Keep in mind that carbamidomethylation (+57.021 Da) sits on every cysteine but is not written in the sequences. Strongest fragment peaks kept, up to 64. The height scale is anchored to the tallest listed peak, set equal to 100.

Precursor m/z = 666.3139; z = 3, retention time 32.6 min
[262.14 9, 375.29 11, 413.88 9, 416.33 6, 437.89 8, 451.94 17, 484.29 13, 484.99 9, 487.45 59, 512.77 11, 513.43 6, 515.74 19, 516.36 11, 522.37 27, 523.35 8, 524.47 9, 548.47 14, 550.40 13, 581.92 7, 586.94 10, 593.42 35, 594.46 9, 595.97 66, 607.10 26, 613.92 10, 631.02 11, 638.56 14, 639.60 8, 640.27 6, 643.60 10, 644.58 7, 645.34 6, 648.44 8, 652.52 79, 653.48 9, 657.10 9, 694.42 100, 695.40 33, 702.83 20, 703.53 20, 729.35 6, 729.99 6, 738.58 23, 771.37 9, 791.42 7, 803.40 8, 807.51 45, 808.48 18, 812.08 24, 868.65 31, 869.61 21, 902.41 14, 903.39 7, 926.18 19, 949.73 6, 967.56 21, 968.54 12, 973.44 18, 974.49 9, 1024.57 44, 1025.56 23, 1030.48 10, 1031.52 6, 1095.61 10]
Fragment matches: 262.14 (y2), 375.29 (y3), 416.33 (b3), 451.94 (b7++), 484.29 (y8++), 487.45 (b8++), 512.77 (y9++), 515.74 (b9++), 522.37 (y4), 523.35 (y4 M+1), 548.47 (y10++), 586.94 (b10-H2O++), 593.42 (y5), 594.46 (y5 M+1), 595.97 (b10++), 613.92 (y11++), 652.52 (b11++), 694.42 (y6), 695.40 (y6 M+1), 702.83 (b12++), 729.35 (b13-H2O++), 738.58 (b13++), 771.37 (b6), 791.42 (y14++), 807.51 (y7), 808.48 (y7 M+1), 812.08 (b14++), 868.65 (b15++), 902.41 (b7), 903.39 (b7 M+1), 926.18 (b16++), 949.73 (y16++), 967.56 (y8), 968.54 (y8 M+1), 973.44 (b8), 974.49 (b8 M+1), 1024.57 (y9), 1025.56 (y9 M+1), 1030.48 (b9), 1031.52 (b9 M+1), 1095.61 (y10)
Candidates: {"VCRPEEMAGCITAFLDK": "confident, 99%"}
Modified residues: only the fixed ones | Formula: C84H137N23O27S3 | Monoisotopic mass: 1995.9216 Da | Matched intensity: 79% | Bonds covered: 13 of 16 | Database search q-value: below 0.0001 | Observed mass: 1995.920 Da | Residues the ladder does not order: C2-R3, P4-E6

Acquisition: Sample source (organism): Eubacterium limosum. Sample details: strain: ATCC 8486; material: cells; medium: defined medium with 50 mM proline betaine; treatment: growth substrate proline betaine. Protein digestion was performed with trypsin. Spectra from Orbitrap Fusion. Expect fragment mass errors of up to 0.5 m/z.